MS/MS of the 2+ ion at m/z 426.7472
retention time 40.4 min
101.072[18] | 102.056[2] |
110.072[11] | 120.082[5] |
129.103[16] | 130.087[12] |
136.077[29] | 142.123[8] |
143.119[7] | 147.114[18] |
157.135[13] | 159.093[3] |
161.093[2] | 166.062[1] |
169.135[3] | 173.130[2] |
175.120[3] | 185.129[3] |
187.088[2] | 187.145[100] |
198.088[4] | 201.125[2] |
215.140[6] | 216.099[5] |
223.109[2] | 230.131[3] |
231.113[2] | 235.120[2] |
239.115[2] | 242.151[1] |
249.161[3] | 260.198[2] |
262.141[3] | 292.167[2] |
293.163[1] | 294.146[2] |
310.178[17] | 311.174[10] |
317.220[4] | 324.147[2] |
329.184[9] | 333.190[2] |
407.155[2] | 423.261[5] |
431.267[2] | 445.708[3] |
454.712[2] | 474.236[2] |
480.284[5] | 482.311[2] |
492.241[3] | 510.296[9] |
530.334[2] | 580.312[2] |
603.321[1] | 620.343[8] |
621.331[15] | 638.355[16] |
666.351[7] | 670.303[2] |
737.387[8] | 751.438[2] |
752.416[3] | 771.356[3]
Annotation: {"147.114": "y1+ +K", "310.178": "y2+ +Y", "423.261": "y3+ +L", "510.296": "y4+ +S", "638.355": "y5+ +Q", "751.438": "y6+ +I", "215.140": "b2+ +TI", "129.103": "y1-H2O+", "130.087": "y1-NH3+", "292.167": "y2-H2O+", "620.343": "y5-H2O+", "621.331": "y5-NH3+", "187.145": "a2+", "173.130": "internal SL-CO", "198.088": "internal QS-H2O", "201.125": "internal SL", "216.099": "internal QS", "242.151": "internal IQ", "311.174": "internal IQS-H2O", "329.184": "internal IQS", "101.072": "immonium Q", "136.077": "immonium Y"}
Peptide call: TIQSLYK
Certainty: 99%
Alternative assignments: nothing close
Modified residues: none | Precursor error: +5.4 ppm | Explained intensity: 69% | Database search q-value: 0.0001 | From protein: Succinate--CoA ligase [ADP-forming] subunit beta, mitochondrial (LSC2, A0A1D8PTB5) | Location: 206-212 | Taxon: Candida albicans

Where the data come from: organism=Candida albicans. Cleavage enzyme: trypsin. The spectra come from LTQ Orbitrap Elite, and fragmentation was by HCD.